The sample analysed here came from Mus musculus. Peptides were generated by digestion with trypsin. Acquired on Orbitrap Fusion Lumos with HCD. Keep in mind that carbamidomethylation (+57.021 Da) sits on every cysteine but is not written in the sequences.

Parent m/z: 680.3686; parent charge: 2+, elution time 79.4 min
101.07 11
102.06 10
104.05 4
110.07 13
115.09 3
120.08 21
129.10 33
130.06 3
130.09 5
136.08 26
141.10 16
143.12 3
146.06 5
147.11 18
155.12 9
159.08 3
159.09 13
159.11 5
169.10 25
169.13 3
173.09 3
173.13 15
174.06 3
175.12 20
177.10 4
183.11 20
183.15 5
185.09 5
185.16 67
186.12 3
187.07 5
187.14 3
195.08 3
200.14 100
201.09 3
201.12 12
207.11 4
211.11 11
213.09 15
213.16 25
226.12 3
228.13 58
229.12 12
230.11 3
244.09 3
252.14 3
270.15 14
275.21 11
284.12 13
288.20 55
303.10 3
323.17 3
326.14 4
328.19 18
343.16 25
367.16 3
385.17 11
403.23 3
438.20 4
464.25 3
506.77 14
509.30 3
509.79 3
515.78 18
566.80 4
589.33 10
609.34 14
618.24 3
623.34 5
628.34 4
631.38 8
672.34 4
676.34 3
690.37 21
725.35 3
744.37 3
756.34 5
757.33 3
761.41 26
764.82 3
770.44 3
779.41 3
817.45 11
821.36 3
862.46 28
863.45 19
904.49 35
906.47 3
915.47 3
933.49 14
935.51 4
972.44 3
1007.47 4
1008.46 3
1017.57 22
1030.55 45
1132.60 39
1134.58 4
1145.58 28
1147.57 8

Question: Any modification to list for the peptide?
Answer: No.

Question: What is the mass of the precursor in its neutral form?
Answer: The m/z less the proton mass (1.00728), all multiplied by 2, is 1358.723 Da.

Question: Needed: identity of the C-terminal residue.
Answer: That is lysine (K).

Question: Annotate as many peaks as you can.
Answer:
mz,ion
147.11,y1
275.21,y2
631.38,y5
817.45,y6
904.49,y7
1017.57,y8
1132.60,y9
566.80,y9++
623.34,y10++
228.13,b2
343.16,b3
972.44,b8
129.10,y1-H2O
130.09,y1-NH3
211.11,b2-NH3
326.14,b3-NH3
200.14,a2
102.06,imm E
159.09,imm W

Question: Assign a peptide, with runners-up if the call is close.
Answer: NLDLSWNELKK (almost certain)

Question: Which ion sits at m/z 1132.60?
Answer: The identity of the m/z 1132.60 peak is y9: the last 9 residues (DLSWNELKK), charge 1+.

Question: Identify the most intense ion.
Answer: m/z 200.14 is identified as a2, representing the first 2 residues (NL), charge 1+, minus CO.

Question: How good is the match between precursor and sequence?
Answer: A theoretical m/z of 680.3670 puts the error at +2.4 ppm.

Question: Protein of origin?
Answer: Nuclear pore complex protein Nup160 (Nup160, Q9Z0W3), residues 452 to 462.